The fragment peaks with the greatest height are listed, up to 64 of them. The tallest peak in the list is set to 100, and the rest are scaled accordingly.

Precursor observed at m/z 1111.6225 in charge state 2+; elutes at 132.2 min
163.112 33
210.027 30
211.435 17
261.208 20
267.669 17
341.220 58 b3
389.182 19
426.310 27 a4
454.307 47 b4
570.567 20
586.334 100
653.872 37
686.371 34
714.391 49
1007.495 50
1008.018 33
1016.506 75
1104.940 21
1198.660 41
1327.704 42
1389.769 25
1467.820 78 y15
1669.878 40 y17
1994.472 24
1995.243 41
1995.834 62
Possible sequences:
  ILNLVSDPESGIVVNGQLVGAK | toss-up, 60%
  another sequence or form | toss-up, 40%
Neutral mass: 2221.230 Da

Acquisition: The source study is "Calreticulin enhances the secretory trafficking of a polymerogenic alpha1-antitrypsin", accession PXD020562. The sample analysed here came from Homo sapiens. The sample: strain: Huh7.5; material: hepatoma cells; treatment: transfected with eYFP-ATZ; extract: GFP-Trap pull-down of eYFP-ATZ. The digest was prepared with trypsin. Fragmented using HCD.